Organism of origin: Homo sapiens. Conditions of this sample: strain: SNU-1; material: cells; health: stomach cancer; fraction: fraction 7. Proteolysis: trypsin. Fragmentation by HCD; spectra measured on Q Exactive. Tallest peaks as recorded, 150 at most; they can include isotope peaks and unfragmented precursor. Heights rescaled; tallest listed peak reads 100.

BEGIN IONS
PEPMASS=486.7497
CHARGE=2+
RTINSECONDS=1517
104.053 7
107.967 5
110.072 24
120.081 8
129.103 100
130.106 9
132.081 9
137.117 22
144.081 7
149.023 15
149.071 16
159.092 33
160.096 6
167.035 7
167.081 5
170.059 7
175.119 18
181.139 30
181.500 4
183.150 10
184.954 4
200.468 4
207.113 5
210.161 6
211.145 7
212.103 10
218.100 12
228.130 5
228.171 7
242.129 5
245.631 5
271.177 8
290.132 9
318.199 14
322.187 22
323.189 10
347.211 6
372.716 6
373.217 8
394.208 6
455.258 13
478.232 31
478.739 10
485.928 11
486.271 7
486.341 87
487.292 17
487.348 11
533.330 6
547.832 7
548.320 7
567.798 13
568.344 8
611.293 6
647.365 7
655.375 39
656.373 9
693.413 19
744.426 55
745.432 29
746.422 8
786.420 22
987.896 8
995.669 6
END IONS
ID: WMSLHHR[+6.0201] (99%)
PTMs: a heavy SILAC label on R7; Molecular formula: C37[13C]6H63N15O9S; Calculated monoisotopic mass: 971.4855 Da; Error: -0.7 ppm; Matched intensity: 23%; Bonds covered: 6 of 6; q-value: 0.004; From protein: Platelet-activating factor acetylhydrolase IB subunit alpha1 (PAFAH1B3, Q15102); Location: 23-29; Order not fixed by the main ion series: none
Marked peaks:
imm. M	104.053
imm. H	110.072
imm. W	159.092
imm. W isotope	160.096
y1	181.139
a2	290.132
y2	318.199
y3	455.258
y4	568.344
y5	655.375
y5 isotope	656.373
y6	786.420